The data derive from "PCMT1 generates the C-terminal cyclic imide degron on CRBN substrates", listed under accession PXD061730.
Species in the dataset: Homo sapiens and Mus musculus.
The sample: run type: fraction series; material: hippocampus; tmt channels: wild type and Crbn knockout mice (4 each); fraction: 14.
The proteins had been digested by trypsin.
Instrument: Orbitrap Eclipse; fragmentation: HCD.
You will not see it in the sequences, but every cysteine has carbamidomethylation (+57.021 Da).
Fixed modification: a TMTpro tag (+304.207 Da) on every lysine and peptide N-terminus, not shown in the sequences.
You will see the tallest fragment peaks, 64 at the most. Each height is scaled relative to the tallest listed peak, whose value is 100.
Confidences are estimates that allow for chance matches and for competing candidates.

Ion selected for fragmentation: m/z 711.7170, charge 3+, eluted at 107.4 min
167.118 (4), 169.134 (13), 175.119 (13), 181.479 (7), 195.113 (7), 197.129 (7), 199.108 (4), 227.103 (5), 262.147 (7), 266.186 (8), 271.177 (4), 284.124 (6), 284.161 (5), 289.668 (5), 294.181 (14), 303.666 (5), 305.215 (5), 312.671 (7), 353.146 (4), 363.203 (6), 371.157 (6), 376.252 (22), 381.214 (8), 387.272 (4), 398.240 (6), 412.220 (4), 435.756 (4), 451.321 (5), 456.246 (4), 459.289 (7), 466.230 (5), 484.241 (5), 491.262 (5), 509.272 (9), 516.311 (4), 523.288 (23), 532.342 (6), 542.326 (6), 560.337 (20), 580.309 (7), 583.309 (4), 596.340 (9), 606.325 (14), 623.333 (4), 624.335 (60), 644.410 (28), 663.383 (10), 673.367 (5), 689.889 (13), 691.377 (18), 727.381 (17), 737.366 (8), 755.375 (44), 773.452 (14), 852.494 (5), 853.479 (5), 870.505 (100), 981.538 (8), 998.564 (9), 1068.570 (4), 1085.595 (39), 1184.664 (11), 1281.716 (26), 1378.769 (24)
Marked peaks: [(175.119, "y1 +R"), (387.272, "y3 +VL"), (644.410, "y6 +GSI"), (773.452, "y7 +E"), (870.505, "y8 +P"), (435.756, "y8²⁺"), (998.564, "y9 +Q"), (1085.595, "y10 +S"), (1184.664, "y11 +V"), (1281.716, "y12 +P"), (1378.769, "y13 +P"), (689.889, "y13²⁺"), (376.252, "b1 +A"), (523.288, "b2 +M(+15.99)"), (624.335, "b3 +T"), (755.375, "b4 +M"), (271.177, "y2-NH3"), (852.494, "y8-H2O"), (853.479, "y8-NH3"), (981.538, "y9-NH3"), (1068.570, "y10-NH3"), (459.289, "b2-CH4SO"), (560.337, "b3-CH4SO"), (606.325, "b3-H2O"), (691.377, "b4-CH4SO"), (737.366, "b4-H2O"), (596.340, "a3"), (727.381, "a4"), (167.118, "internal PP-CO"), (169.134, "internal PV-CO"), (195.113, "internal PP"), (197.129, "internal PV"), (199.108, "internal PE-CO"), (227.103, "internal PE"), (284.124, "internal PEG"), (284.161, "internal PVS"), (294.181, "internal PPV"), (371.157, "internal PEGS"), (381.214, "internal PPVS"), (412.220, "internal PVSQ"), (484.241, "internal PEGSI"), (509.272, "internal PPVSQ"), (583.309, "internal PEGSIV"), (305.215, "cleaved tag")]
What it could be: {"AM(+15.99)TMPPVSQPEGSIVLR": "very strong"}
Modifications: oxidation on M2
Mass error: -0.1 ppm
Matched intensity: 85%
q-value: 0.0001
Protein: Spectrin beta chain (Sptbn2, Q68FG2)
Residues: 2352-2368
Taxon: Mus musculus
Neutral mass: 2132.129 Da